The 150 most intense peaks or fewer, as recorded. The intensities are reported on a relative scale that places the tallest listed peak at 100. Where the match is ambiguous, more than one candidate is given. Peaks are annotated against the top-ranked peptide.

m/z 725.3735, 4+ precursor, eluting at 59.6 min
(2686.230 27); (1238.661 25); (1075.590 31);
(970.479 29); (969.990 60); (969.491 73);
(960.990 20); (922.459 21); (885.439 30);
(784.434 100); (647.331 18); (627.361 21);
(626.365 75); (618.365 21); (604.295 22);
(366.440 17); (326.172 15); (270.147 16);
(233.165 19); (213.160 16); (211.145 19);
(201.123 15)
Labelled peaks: 626.37 [y6], 784.43 [y8 +GT], 1075.59 [y10 +YK], 1238.66 [y11 +Y], 885.44 [y16^2+], 969.49 [y18^2+ +PA], 213.16 [b2 +VL], 604.30 [b5 +FED], 960.99 [y18-NH3^2+], 201.12 [int(SL)], 211.15 [int(PL)], 270.15 [int(PAT)], 326.17 [int(DPL)], 969.99 [y18^2+ M+1]
Ranking:
1. VLFEDPLFPATDDSLYYKGTPGPTVR - 90%
Backbone bonds with an ion: 8 of 25; Species: Mus musculus; Precursor neutral mass: 2897.465 Da

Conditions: The material is from Mus musculus. Experimental condition: strain: GAN-KP gastric cancer cells; material: extracellular vesicles from conditioned medium. Cleavage enzyme: trypsin. Tandem mass spectra were obtained on Q Exactive.